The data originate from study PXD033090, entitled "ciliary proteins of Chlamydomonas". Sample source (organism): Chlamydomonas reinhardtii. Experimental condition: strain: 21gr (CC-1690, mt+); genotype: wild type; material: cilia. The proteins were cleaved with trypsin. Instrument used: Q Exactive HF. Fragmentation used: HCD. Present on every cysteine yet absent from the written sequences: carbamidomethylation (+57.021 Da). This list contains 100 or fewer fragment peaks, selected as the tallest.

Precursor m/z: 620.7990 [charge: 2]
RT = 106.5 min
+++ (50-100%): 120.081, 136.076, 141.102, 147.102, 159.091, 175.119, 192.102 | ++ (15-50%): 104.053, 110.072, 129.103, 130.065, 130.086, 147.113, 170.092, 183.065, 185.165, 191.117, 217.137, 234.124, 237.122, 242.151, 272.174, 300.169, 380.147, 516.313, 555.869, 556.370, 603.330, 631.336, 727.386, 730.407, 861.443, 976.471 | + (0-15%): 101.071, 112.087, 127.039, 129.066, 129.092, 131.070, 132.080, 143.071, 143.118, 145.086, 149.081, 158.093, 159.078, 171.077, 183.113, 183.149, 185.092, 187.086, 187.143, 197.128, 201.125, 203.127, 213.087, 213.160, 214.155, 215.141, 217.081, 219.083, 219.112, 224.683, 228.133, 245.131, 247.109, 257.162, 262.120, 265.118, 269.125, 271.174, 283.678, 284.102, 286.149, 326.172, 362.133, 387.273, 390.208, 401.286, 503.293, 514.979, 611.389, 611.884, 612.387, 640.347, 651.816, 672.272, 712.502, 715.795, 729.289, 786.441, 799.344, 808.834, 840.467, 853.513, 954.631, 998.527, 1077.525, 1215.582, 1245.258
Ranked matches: {"YTDMVDDLIR": "99%"}
Modifications: none
Chemical formula: C53H85N13O19S
Mass error: +2.3 ppm
Explained intensity: 27%
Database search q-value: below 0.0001
Protein: BRO1 domain-containing protein (CHLRE_01g004350v5, A0A2K3E4X9)
Position in protein: 375-384
Organism: Chlamydomonas reinhardtii
Order taken from the database: none
Peak annotations: y1+ 175.119, y3+ 401.286, y4+ 516.313, y5+ 631.336, y6+ 730.407, y7+ 861.443, y8+ 976.471, y9+ 1077.525, b2+ 265.118, b3+ 380.147, y1-NH3+ 158.093, y2-NH3+ 271.174, b2-H2O+ 247.109, b3-H2O+ 362.133, a2+ 237.122, Imm-M 104.053, Imm-R-NH3 112.087, Imm-Y 136.076